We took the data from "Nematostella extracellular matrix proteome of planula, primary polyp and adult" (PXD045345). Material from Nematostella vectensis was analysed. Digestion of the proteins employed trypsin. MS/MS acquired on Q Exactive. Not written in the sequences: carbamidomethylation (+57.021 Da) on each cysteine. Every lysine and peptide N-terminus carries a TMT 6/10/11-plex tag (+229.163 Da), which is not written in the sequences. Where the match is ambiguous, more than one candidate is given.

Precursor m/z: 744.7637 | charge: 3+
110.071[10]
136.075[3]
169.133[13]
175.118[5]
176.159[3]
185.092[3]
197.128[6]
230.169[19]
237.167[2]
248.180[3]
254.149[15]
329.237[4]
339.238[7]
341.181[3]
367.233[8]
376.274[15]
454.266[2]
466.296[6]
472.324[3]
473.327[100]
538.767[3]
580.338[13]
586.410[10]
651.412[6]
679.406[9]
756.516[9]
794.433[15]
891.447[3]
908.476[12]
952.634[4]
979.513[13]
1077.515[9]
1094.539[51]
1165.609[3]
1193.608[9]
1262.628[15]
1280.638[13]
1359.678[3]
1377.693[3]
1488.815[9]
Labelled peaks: 376.274 y1, 473.327 y2, 237.167 y2²⁺, 586.410 y3, 756.516 y5, 952.634 y7, 329.237 b1, 466.296 b2, 580.338 b3, 679.406 b4, 794.433 b5, 908.476 b6, 979.513 b7, 1094.539 b8, 1193.608 b9, 1280.638 b10, 1377.693 b11, 891.447 b6-NH3, 1077.515 b8-NH3, 538.767 b8-H2O²⁺, 1262.628 b10-H2O, 1359.678 b11-H2O, 651.412 a4, 1165.609 a9, 169.133 PV-CO internal, 185.092 SP internal, 197.128 PV internal, 254.149 PVG internal, 341.181 SPVG internal, 367.233 PVGL internal, 110.071 immonium H, 230.169 intact tag
Best candidate: VHNVDNADVSPVGLIPK
Probability correct: 0.99
Modifications: only the fixed ones; Mass error: +0.6 ppm; Explained intensity: 92%; Bonds covered: 15 of 16; Protein: phosphoenolpyruvate carboxykinase (GTP) (NEMVEDRAFT_v1g166171, A7S417); Protein positions: 544-560; Taxon: Nematostella vectensis; Measured neutral mass: 2231.269 Da